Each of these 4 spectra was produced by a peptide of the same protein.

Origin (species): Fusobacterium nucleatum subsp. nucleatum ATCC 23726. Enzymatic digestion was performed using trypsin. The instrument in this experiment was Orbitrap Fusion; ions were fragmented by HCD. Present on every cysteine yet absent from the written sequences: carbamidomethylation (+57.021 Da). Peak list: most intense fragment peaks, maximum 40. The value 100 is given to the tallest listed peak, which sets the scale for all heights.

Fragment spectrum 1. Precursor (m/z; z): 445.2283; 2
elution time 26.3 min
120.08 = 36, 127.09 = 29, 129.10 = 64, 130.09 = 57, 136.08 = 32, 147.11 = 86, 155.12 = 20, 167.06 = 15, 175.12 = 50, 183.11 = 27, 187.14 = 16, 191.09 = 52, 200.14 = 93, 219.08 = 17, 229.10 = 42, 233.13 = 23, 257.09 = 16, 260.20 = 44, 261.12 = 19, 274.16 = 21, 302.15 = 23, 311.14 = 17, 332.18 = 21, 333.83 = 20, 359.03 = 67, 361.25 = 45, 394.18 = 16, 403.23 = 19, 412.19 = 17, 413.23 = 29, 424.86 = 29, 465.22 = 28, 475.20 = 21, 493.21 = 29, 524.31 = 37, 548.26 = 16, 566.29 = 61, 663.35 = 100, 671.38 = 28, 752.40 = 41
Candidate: M[Oxidation]AFYTLK
Estimated confidence: near certain, 99%
Annotation: {"y1 +K": 147.11, "y2 +L": 260.20, "y3 +T": 361.25, "y4 +Y": 524.31, "y5 +F": 671.38, "b2 +M[Oxidation]A": 219.08, "y1-H2O": 129.10, "y1-NH3": 130.09, "b3-CH4SO": 302.15, "b4-CH4SO": 465.22, "a2": 191.09, "internal-FYT-H2O": 394.18, "internal-FYT": 412.19, "Imm-F": 120.08, "Imm-Y": 136.08}

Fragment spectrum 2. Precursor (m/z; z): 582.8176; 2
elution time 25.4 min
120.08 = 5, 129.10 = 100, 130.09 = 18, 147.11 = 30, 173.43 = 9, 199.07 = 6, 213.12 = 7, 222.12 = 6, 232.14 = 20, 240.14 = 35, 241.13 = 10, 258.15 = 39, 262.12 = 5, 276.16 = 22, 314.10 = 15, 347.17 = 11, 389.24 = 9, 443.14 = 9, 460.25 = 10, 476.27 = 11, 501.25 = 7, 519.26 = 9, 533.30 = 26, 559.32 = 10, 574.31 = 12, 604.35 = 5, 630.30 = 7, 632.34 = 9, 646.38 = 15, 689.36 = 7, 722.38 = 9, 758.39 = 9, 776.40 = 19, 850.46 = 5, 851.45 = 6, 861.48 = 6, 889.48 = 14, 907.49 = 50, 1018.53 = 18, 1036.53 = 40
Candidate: KEGGFLGSIEK
Estimated confidence: near certain, 99%
Annotation: {"y1 +K": 147.11, "y2 +E": 276.16, "y3 +I": 389.24, "y4 +S": 476.27, "y5 +G": 533.30, "y6 +L": 646.38, "y8 +GF": 850.46, "y9 +G": 907.49, "y10 +E": 1036.53, "b2 +KE": 258.15, "b5 +GGF": 519.26, "b6 +L": 632.34, "b7 +G": 689.36, "b8 +S": 776.40, "b9 +I": 889.48, "b10 +E": 1018.53, "y1-H2O": 129.10, "y1-NH3": 130.09, "b2-H2O": 240.14, "b5-H2O": 501.25, "b8-H2O": 758.39, "a6": 604.35, "a9": 861.48, "precursor-NH3++": 574.31, "internal-GGF": 262.12, "Imm-F": 120.08}

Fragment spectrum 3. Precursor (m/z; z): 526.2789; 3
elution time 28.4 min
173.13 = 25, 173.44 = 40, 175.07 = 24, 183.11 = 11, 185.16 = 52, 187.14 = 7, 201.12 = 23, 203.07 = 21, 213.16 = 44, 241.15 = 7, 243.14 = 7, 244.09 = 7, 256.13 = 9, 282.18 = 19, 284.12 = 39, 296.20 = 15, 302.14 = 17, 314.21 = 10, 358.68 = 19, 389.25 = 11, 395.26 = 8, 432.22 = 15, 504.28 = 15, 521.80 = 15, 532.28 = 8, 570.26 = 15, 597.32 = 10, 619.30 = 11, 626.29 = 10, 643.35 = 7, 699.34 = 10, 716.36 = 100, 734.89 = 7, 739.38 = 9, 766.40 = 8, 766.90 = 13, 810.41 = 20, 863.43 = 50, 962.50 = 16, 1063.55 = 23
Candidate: DSVIVTVFPDDNKK
Estimated confidence: near certain, 99%
Annotation: {"y3 +NKK": 389.25, "y4 +D": 504.28, "y5 +D": 619.30, "y6 +P": 716.36, "y6++": 358.68, "y7 +F": 863.43, "y7++": 432.22, "y8 +V": 962.50, "y9 +T": 1063.55, "y9++": 532.28, "b2 +DS": 203.07, "b3 +V": 302.14, "y6-NH3": 699.34, "b3-H2O": 284.12, "b6-H2O": 597.32, "a2": 175.07, "internal-VT-CO": 173.13, "internal-VT-H2O": 183.11, "internal-VI-CO": 185.16, "internal-VT": 201.12, "internal-VI": 213.16, "internal-IVT-H2O": 296.20, "internal-IVT": 314.21}

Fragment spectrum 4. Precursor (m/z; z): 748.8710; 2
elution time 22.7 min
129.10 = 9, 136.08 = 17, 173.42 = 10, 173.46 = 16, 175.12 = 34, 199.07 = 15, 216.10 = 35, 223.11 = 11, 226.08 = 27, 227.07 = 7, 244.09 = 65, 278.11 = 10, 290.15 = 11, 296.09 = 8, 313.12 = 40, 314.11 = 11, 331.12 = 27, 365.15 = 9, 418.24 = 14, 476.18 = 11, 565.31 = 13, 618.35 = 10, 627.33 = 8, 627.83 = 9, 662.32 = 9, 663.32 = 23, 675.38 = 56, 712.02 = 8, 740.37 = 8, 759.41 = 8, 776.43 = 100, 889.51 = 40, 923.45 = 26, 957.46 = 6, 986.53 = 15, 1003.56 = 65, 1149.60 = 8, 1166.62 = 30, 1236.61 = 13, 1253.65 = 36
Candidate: NESYNLTGSIKDR
Estimated confidence: near certain, 99%
Annotation: {"y1 +R": 175.12, "y2 +D": 290.15, "y3 +K": 418.24, "y5 +SI": 618.35, "y6 +G": 675.38, "y7 +T": 776.43, "y8 +L": 889.51, "y9 +N": 1003.56, "y10 +Y": 1166.62, "y11 +S": 1253.65, "y11++": 627.33, "b2 +NE": 244.09, "b3 +S": 331.12, "y9-NH3": 986.53, "y10-NH3": 1149.60, "y11-NH3": 1236.61, "b2-H2O": 226.08, "b2-NH3": 227.07, "b3-H2O": 313.12, "b4-H2O": 476.18, "a2": 216.10, "internal-YN": 278.11, "internal-SYN": 365.15, "Imm-Y": 136.08, "y11++ isotope": 627.83}

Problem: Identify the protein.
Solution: Pyridoxal-phosphate dependent protein (srpG2, D5RAF5).

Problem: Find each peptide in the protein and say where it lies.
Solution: NESYNLTGSIKDR (36-48), MAFYTLK (49-55), KEGGFLGSIEK (121-131), DSVIVTVFPDDNKK (290-303).

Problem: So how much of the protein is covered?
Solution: Residues covered: 45; residues in the protein: 336; coverage: 13%.